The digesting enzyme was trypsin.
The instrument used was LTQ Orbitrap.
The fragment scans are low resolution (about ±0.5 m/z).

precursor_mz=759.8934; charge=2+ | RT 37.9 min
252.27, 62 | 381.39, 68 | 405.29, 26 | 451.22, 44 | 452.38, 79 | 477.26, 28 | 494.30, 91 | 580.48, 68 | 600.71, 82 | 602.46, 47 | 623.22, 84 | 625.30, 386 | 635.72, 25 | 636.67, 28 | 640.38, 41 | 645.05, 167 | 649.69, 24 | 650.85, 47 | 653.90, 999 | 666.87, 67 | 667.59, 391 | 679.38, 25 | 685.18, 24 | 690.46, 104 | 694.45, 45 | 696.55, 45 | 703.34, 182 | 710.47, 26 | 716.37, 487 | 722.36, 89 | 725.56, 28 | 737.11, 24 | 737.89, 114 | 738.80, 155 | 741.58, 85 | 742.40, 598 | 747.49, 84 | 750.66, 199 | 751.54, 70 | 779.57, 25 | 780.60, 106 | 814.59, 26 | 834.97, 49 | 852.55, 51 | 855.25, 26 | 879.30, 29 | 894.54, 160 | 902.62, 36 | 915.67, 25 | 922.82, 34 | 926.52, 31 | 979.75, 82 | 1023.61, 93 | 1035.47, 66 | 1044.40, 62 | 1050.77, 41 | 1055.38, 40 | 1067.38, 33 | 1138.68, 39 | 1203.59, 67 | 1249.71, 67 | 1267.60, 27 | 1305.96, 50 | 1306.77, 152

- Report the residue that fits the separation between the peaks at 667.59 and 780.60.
  They sit 113.01 apart, and that matches leucine or isoleucine (L/I) (residue mass 113.08).

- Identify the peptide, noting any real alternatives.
  - IVGPEENLSQAEAR(+6.02) (99%)

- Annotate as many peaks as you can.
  {"y3": 381.39, "y4": 452.38, "y5": 580.48, "b6 or y11++": 625.30, "y12-H2O++": 645.05, "y12++": 653.90, "y6": 667.59, "y13++": 703.34, "b7-NH3": 722.36, "y7": 780.60, "b8": 852.55, "y8": 894.54, "y9": 1023.61, "b10-NH3": 1050.77, "b11": 1138.68, "b12": 1267.60, "y12": 1306.77}

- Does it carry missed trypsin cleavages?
  None present.